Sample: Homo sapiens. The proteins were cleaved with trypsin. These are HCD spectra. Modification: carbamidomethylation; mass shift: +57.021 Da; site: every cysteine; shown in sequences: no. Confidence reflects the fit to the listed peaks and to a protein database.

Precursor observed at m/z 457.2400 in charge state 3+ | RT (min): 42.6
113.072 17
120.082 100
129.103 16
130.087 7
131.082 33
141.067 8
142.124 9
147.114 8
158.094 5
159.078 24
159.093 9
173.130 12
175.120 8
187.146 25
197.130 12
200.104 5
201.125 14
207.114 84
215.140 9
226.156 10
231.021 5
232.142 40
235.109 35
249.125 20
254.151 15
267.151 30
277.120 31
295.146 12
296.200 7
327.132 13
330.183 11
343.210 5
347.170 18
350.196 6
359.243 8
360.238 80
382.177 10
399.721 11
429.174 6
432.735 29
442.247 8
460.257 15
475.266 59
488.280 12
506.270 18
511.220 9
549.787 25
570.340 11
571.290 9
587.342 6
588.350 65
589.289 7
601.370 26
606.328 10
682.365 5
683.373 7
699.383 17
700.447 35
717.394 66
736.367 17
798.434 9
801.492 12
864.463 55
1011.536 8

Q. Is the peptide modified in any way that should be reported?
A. None to report.

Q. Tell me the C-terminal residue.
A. Lysine (K).

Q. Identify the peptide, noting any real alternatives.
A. GTISFFEIDGRK
Estimated confidence: 90%

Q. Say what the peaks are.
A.
imm F: 120.08
y1-H2O: 129.10
y1-NH3: 130.09
a2: 131.08
b2-H2O: 141.07
y1: 147.11
b2: 159.08
internal IS-CO: 173.13
internal TI-CO: 187.15
internal TI-H2O: 197.13
internal IS: 201.13
internal SF-CO: 207.11
internal TI: 215.14
internal SF: 235.11
internal FE-CO: 249.13
b3-H2O: 254.15
internal FF-CO: 267.15
internal FE: 277.12
internal FF: 295.15
y3-NH3: 343.21
y6-H2O 2+: 350.20
y3: 360.24
internal SFF: 382.18
y7 2+: 432.74
internal IDGR: 442.25
y4: 475.27
b5: 506.27
internal SFFE: 511.22
y9 2+: 549.79
y5-H2O: 570.34
y5: 588.35
y10 2+: 606.33
y6-H2O: 699.38
y6: 717.39
y7: 864.46
y8: 1011.54

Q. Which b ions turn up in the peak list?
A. b2 and b5.

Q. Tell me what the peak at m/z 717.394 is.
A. Ion y6 is the peak at m/z 717.394: the last 6 residues (EIDGRK), charge 1+.

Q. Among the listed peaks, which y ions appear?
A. y1, y3, y4, y5, y6, y7, y8, y9 and y10.

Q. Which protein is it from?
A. Histone acetyltransferase KAT5 (KAT5, Q92993), residues 297 to 308.